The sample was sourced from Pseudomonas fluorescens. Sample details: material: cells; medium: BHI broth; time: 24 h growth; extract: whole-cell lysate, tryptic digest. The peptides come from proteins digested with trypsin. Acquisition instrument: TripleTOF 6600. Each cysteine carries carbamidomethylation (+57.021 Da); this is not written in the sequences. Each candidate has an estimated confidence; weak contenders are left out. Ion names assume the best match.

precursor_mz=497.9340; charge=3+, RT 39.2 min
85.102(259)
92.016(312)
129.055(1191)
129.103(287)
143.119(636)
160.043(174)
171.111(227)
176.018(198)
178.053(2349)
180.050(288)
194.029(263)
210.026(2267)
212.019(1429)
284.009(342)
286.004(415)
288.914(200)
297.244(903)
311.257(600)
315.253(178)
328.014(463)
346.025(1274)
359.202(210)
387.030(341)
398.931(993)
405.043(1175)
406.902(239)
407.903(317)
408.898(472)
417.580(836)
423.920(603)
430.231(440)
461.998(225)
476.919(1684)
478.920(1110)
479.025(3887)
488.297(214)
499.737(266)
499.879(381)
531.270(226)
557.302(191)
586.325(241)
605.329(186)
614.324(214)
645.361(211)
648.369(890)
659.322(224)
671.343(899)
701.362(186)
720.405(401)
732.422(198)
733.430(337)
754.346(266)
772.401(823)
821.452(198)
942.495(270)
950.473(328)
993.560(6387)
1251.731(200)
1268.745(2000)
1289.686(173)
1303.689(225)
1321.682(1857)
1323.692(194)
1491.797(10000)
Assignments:
y5	557.302
y6 +G	614.324
y7 +G	671.343
y8 +T	772.401
y10 +GL	942.495
y13 +LEH	1321.682
b2 +AV	171.111
b7	720.405
b8 +T	821.452
y1-H2O	129.103
y11-H2O^2+	531.270
y13-H2O	1303.689
a2	143.119
Ranked matches:
1. AVLEHGLTGGGQPQK (confidence 90%)
Mods: none | Formula: C64H106N20O21 | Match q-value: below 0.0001 | Organism: Pseudomonas fluorescens | Precursor neutral mass: 1490.780 Da